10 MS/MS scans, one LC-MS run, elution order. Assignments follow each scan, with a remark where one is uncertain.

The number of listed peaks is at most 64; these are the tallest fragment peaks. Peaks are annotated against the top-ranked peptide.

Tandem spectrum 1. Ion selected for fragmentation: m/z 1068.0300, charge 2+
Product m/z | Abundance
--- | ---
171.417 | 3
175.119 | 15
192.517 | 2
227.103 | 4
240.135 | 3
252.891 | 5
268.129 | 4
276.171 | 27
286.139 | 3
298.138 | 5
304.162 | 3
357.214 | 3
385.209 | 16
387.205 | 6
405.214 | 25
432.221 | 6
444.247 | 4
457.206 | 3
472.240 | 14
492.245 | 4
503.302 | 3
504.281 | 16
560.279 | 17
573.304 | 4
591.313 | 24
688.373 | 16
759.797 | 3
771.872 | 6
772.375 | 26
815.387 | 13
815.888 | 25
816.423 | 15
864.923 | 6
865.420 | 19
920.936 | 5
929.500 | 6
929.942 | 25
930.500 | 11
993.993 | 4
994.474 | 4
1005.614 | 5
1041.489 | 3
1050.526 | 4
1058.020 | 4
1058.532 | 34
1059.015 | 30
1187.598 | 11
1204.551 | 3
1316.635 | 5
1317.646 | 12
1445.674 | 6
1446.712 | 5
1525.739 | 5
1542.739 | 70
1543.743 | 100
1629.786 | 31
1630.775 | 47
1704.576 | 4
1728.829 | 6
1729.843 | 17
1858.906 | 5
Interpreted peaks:
* 175.119 = y1
* 304.162 = y2
* 432.221 = y3
* 560.279 = y4
* 816.423 = y6
* 1187.598 = y9
* 1316.635 = y10
* 1542.739 = y12
* 771.872 = y12 2+
* 1629.786 = y13
* 815.387 = y13 2+
* 1728.829 = y14
* 864.923 = y14 2+
* 276.171 = b2
* 405.214 = b3
* 504.281 = b4
* 591.313 = b5
* 688.373 = b6
* 1204.551 = b10
* 1445.674 = b12
* 920.936 = y15-NH3 2+
* 387.205 = b3-H2O
* 573.304 = b5-H2O
* 1058.020 = prec-H2O 2+
* 227.103 = internal-PE
* 357.214 = internal-KEV
* 444.247 = internal-KEVS
* 772.375 = y12 2+ isotope
* 815.888 = y13 2+ isotope
* 865.420 = y14 2+ isotope
* 1317.646 = y10 isotope
* 1543.743 = y12 isotope
* 1729.843 = y14 isotope
Top hit: FKEVSPEEEELQKQQER as its M+2 isotope 0.99
Modifications: none
Source protein: CAP-Gly domain-containing protein (NEMVEDRAFT_v1g186704, A7S7S7)
Order not shown by the fragments: F1-K2

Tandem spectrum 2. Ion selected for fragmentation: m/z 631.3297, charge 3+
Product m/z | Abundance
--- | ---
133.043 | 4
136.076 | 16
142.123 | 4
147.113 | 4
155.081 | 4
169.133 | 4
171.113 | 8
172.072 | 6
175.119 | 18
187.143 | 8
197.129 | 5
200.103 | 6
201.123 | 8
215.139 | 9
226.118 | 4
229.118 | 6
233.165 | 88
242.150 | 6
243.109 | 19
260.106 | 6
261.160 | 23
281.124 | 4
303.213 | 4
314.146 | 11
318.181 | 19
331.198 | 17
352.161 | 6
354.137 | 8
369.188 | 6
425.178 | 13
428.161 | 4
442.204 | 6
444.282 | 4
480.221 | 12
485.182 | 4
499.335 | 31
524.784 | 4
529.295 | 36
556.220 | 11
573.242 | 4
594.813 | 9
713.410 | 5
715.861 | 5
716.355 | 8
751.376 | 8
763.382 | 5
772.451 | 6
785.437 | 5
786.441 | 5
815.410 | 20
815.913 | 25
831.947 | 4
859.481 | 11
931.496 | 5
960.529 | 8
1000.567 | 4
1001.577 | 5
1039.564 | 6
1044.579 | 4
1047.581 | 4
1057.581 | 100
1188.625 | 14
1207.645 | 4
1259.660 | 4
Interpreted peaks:
* 175.119 = y1
* 303.213 = y2
* 499.335 = y4
* 772.451 = y6
* 859.481 = y7
* 960.529 = y8
* 1057.581 = y9
* 529.295 = y9 2+
* 1188.625 = y10
* 594.813 = y10 2+
* 1259.660 = y11
* 715.861 = y13 2+
* 815.410 = y16 2+
* 261.160 = b2
* 318.181 = b3
* 1039.564 = y9-H2O
* 233.165 = a2
* 169.133 = internal-PV-CO
* 171.113 = internal-LG
* 172.072 = internal-GN
* 197.129 = internal-PV
* 200.103 = internal-GAA
* 242.150 = internal-LGA
* 243.109 = internal-AGN
* 314.146 = internal-AAGN
* 133.043 = imm(C(cam))
* 815.913 = y16 2+ isotope
Top hit: FLGAAGNAMPTSC[Carbamidomethyl]IPVKR as its M+2 isotope 0.99
Modifications: carbamidomethylation on C13
Source protein: UMOD/GP2/OIT3-like D8C domain-containing protein (NEMVEDRAFT_v1g239786, A7RPI5)
Order not shown by the fragments: F1-L2, G6-N7, C13-I14, P15-V16

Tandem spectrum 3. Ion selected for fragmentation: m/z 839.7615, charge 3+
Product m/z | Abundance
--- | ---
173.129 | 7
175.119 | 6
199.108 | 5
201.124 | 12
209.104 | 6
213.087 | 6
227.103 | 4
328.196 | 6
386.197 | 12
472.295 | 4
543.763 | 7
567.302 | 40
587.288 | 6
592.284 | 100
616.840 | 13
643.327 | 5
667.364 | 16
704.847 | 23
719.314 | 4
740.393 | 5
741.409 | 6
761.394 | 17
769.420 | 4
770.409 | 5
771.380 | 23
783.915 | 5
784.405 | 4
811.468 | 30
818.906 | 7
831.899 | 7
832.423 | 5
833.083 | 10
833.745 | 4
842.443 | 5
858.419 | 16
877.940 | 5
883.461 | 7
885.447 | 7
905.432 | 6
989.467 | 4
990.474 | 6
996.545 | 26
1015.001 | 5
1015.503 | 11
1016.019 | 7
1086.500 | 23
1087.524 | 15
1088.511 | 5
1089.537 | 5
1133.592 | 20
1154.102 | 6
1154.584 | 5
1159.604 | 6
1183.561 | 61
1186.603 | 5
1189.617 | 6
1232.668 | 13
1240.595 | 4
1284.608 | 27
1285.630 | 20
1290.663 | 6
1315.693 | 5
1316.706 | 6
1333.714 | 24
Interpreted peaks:
* 175.119 = y1
* 771.380 = y6
* 386.197 = y6 2+
* 858.419 = y7
* 989.467 = y8
* 1086.500 = y9
* 543.763 = y9 2+
* 1183.561 = y10
* 592.284 = y10 2+
* 1284.608 = y11
* 201.124 = b2
* 883.461 = b7
* 996.545 = b8
* 1133.592 = b9
* 567.302 = b9 2+
* 1232.668 = b10
* 616.840 = b10 2+
* 1333.714 = b11
* 667.364 = b11 2+
* 1315.693 = b11-H2O
* 1316.706 = b11-NH3
* 173.129 = a2
* 833.745 = prec-NH3 3+
* 199.108 = internal-TP
* 227.103 = internal-PE
* 990.474 = y8 isotope
Top hit: LSYKYDLLHVTPPMSPPEC[Carbamidomethyl]LR as its M+1 isotope 0.99
Modifications: carbamidomethylation on C19
Source protein: Sulfide:quinone oxidoreductase, mitochondrial (NEMVEDRAFT_v1g157740, A7REX4)
Order not shown by the fragments: L1-S2, Y3-L7, P16-L20

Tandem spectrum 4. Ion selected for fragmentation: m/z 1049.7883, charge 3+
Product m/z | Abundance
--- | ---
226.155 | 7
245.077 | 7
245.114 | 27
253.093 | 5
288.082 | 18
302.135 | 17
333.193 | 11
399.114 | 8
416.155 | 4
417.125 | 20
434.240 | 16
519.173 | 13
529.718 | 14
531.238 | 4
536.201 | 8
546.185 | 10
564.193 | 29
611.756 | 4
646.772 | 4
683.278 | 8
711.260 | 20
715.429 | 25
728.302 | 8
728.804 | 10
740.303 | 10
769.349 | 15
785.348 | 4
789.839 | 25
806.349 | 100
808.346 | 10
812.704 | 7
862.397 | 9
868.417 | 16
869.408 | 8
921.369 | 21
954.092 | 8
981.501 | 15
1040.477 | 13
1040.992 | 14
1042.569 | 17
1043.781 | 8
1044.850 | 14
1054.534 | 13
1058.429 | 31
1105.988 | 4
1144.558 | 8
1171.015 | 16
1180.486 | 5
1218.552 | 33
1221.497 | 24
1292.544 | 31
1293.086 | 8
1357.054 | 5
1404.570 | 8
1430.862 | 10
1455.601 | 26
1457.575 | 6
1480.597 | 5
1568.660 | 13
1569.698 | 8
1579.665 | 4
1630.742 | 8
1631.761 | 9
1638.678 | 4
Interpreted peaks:
* 333.193 = y2
* 434.240 = y3
* 806.349 = y6
* 921.369 = y7
* 1058.429 = y8
* 529.718 = y8 2+
* 1221.497 = y9
* 1292.544 = y10
* 646.772 = y10 2+
* 1455.601 = y11
* 728.302 = y11 2+
* 1568.660 = y12
* 1105.988 = y18 2+
* 1218.552 = y20 2+
* 288.082 = b3
* 417.125 = b4
* 564.193 = b5
* 711.260 = b6
* 1180.486 = b10
* 683.278 = b12 2+
* 740.303 = b13 2+
* 789.839 = b14 2+
* 1171.015 = b20 2+
* 1357.054 = b23 2+
* 399.114 = b4-H2O
* 546.185 = b5-H2O
* 536.201 = a5
* 1043.781 = prec-NH3 3+
* 226.155 = internal-PK
* 245.077 = internal-DE
* 253.093 = internal-HD
* 416.155 = internal-YHD
* 728.804 = y11 2+ isotope
Top hit: DGDEFFPKDEQGNVLYAYHDPC[Carbamidomethyl]DTWK as its M+1 isotope 0.99
Modifications: carbamidomethylation on C22
Order not shown by the fragments: D1-D3, P7-K8, D9-E10, Q11-G12, P21-D23, W25-K26

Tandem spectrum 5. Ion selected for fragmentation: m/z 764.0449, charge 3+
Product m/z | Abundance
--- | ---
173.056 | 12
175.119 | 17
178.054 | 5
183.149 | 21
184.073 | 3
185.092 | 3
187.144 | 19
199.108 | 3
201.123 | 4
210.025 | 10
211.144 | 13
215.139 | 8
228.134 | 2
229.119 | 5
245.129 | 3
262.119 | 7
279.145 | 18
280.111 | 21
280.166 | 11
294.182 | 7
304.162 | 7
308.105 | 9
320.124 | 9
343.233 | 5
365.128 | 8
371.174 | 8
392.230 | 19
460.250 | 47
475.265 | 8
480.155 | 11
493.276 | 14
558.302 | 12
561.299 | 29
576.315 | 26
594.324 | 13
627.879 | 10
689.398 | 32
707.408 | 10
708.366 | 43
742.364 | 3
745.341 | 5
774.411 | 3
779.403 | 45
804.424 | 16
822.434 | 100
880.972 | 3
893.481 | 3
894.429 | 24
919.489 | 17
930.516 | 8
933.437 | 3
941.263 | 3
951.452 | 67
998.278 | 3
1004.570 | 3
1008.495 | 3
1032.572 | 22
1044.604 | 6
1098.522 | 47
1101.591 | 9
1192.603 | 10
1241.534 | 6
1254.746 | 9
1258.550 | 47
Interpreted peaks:
* 175.119 = y1
* 304.162 = y2
* 460.250 = y4
* 561.299 = y5
* 708.366 = y6
* 779.403 = y7
* 894.429 = y8
* 951.452 = y9
* 1098.522 = y10
* 1258.550 = y11
* 279.145 = b2
* 392.230 = b3
* 493.276 = b4
* 594.324 = b5
* 707.408 = b6
* 822.434 = b7
* 919.489 = b8
* 1032.572 = b9
* 1192.603 = b10
* 933.437 = y9-H2O
* 1241.534 = y11-NH3
* 475.265 = b4-H2O
* 576.315 = b5-H2O
* 689.398 = b6-H2O
* 804.424 = b7-H2O
* 1004.570 = a9
* 173.056 = internal-GD
* 183.149 = internal-PI-CO
* 187.144 = internal-LT-CO
* 201.123 = internal-ID-CO
* 211.144 = internal-PI
* 215.139 = internal-LT
* 229.119 = internal-ID
* 280.111 = internal-C[Carbamidomethyl]F-CO
* 308.105 = internal-C[Carbamidomethyl]F
* 320.124 = internal-FGD
* 365.128 = internal-C[Carbamidomethyl]FG
* 371.174 = internal-PIC[Carbamidomethyl]
* 480.155 = internal-C[Carbamidomethyl]FGD
Top hit: [Formyl]-LHLTTIDPIC[Carbamidomethyl]FGDAFTGVER 0.85
Modifications: formylation on the N-terminus and carbamidomethylation on C10
Source protein: Vitellogenin (NEMVEDRAFT_v1g205229, A7S177)
Order not shown by the fragments: L1-H2, G17-V18

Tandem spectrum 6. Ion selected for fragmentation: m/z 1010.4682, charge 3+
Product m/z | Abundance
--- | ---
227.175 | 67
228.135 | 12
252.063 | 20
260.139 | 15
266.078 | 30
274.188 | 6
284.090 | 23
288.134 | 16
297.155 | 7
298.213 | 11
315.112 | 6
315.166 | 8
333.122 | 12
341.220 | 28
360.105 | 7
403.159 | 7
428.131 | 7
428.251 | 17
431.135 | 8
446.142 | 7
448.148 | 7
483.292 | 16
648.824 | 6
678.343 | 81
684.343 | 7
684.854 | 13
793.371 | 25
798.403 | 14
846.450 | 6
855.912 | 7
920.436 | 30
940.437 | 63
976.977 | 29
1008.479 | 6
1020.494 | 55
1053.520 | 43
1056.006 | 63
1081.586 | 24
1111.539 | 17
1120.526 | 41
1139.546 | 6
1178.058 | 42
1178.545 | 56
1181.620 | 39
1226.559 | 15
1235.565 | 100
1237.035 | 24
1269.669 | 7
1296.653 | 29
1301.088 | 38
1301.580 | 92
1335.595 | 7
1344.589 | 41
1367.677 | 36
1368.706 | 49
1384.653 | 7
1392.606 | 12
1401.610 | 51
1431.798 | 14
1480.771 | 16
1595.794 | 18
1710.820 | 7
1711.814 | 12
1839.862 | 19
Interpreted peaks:
* 274.188 = y2
* 678.343 = y5
* 793.371 = y6
* 940.437 = y7
* 1053.520 = y8
* 1181.620 = y9
* 1296.653 = y10
* 648.824 = y10 2+
* 1367.677 = y11
* 684.343 = y11 2+
* 1480.771 = y12
* 1595.794 = y13
* 798.403 = y13 2+
* 1710.820 = y14
* 855.912 = y14 2+
* 1839.862 = y15
* 920.436 = y15 2+
* 976.977 = y16 2+
* 1020.494 = y17 2+
* 1056.006 = y18 2+
* 1120.526 = y19 2+
* 1178.058 = y20 2+
* 1235.565 = y21 2+
* 1301.088 = y22 2+
* 1344.589 = y23 2+
* 1401.610 = y24 2+
* 227.175 = b2
* 341.220 = b3
* 428.251 = b4
* 1111.539 = y19-H2O 2+
* 1226.559 = y21-H2O 2+
* 1335.595 = y23-H2O 2+
* 1392.606 = y24-H2O 2+
* 228.135 = internal-LN
* 297.155 = internal-LNS-H2O
* 315.112 = internal-NSM-H2O
* 315.166 = internal-LNS
* 333.122 = internal-NSM
* 360.105 = internal-DDE
* 448.148 = internal-NSMD
* 1301.580 = y22 2+ isotope
* 1711.814 = y14 isotope
Top hit: LLNSMDDEASIEDDIADKIFDC[Carbamidomethyl]MLVR as its M+1 isotope 0.99
Modifications: carbamidomethylation on C22
Source protein: Condensin complex subunit 3 (NEMVEDRAFT_v1g81219, A7RH24)
Order not shown by the fragments: C22-L24, V25-R26

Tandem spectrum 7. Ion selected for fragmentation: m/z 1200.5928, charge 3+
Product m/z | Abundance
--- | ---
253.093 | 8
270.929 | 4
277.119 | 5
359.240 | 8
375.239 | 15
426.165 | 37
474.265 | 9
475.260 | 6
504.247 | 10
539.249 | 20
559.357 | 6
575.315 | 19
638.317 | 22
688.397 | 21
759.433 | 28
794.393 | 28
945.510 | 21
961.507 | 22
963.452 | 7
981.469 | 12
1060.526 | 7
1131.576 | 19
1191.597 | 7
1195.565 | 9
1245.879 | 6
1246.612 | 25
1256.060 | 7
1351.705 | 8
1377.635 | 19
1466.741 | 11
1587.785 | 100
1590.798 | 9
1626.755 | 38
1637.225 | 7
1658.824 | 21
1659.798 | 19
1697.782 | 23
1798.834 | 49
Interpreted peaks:
* 359.240 = y3
* 474.265 = y4
* 575.315 = y5
* 688.397 = y6
* 759.433 = y7
* 945.510 = y8
* 1060.526 = y9
* 1131.576 = y10
* 1246.612 = y11
* 1377.635 = y12
* 1587.785 = y14
* 794.393 = y14 2+
* 1658.824 = y15
* 426.165 = b3
* 539.249 = b4
* 638.317 = b5
* 981.469 = b8
* 1191.597 = b10
* 1195.565 = y22-NH3 2+
* 963.452 = b8-H2O
Top hit: FYDLVSQQPIMSISTTQAPLMDADWALTDALR as its M+2 isotope 0.98
Modifications: none
Source protein: Nucleoporin Nup37 (NEMVEDRAFT_v1g242089, A7S101)
Order not shown by the fragments: F1-D3, S6-Q8, P9-I10, M11-Q17, P19-L20, A30-R32

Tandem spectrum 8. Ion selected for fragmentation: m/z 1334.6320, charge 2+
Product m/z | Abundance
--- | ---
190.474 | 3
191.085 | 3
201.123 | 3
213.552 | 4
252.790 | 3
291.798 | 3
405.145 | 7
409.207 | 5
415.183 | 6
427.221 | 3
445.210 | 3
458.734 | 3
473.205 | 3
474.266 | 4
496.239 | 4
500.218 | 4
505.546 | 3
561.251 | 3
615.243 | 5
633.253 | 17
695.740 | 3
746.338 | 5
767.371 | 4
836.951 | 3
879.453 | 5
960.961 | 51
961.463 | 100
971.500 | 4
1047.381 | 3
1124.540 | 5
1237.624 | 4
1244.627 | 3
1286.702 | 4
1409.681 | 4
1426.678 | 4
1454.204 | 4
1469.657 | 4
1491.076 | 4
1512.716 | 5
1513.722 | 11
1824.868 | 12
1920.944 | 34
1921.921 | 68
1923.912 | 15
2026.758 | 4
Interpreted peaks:
* 474.266 = y4
* 879.453 = y7
* 1124.540 = y9
* 1237.624 = y10
* 1512.716 = y13
* 960.961 = y17 2+
* 405.145 = b4
* 633.253 = b6
* 746.338 = b7
* 500.218 = b5-H2O
* 615.243 = b6-H2O
* 191.085 = a2
* 409.207 = internal-PPDV
* 415.183 = internal-ADID
* 496.239 = internal-PPDVS
* 961.463 = y17 2+ isotope
* 1513.722 = y13 isotope
Top hit: SMADIDLPPDVSGMINMLYEGLER as its M+2 isotope 0.90
Modifications: none
Source protein: NACHT domain-containing protein (NEMVEDRAFT_v1g94204, A7RUS0)
Order not shown by the fragments: S1-D4, I5-D6, P8-V11, S12-M14, N16-M17, L18-E20, G21-R24

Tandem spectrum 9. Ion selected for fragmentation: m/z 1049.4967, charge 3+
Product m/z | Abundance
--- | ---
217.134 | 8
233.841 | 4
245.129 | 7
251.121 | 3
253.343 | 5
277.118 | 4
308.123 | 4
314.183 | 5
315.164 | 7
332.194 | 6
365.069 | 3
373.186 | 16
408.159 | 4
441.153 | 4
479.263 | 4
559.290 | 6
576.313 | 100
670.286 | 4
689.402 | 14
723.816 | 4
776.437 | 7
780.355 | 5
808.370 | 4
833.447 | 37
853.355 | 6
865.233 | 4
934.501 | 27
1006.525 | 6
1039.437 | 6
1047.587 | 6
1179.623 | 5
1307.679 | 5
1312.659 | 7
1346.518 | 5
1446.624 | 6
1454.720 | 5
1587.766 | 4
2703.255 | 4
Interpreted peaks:
* 332.194 = y3
* 479.263 = y4
* 576.313 = y5
* 689.402 = y6
* 776.437 = y7
* 833.447 = y8
* 934.501 = y9
* 1047.587 = y10
* 1307.679 = y12
* 1454.720 = y13
* 853.355 = b8
* 1039.437 = b9
* 314.183 = y3-H2O
* 315.164 = y3-NH3
* 559.290 = y5-NH3
* 217.134 = internal-PF-CO
* 245.129 = internal-PF
* 277.118 = internal-FE
* 308.123 = internal-SYG
* 373.186 = internal-PFQ
* 408.159 = internal-MFE
Top hit: GHSQAADWWSYGVLMFEMLTGSLPFQGK as its M+3 isotope 0.80; else GHSQ[Deamidated]AADWWSYGVLMFEMLTGSLPFQGK as its M+2 isotope 0.05
A deamidated peptide is hard to tell from a heavier isotope of the unmodified one.
Source protein: non-specific serine/threonine protein kinase (NEMVEDRAFT_v1g135493, A7SWM6)

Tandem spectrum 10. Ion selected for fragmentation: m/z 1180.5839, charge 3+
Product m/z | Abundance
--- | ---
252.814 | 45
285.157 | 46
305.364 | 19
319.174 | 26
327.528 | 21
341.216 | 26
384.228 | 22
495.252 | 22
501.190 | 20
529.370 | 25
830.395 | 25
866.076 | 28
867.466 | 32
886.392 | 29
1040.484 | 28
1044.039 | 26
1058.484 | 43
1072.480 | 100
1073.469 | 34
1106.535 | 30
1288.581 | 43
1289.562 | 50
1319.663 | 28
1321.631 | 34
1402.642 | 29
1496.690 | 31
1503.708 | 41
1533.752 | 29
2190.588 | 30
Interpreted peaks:
* 495.252 = y4
* 886.392 = y7
* 1058.484 = y9
* 1288.581 = y11
* 830.395 = b7
* 1106.535 = b9
* 1319.663 = b11
* 1040.484 = y9-H2O
* 1533.752 = b14-NH3
Top hit: DLTVHYTIYNVGSSPAFAVTLTETAFDENSFK as its M+2 isotope 0.60

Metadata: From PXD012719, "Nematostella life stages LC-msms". organism=Nematostella vectensis. Protease used: trypsin. Setup: Q Exactive, HCD.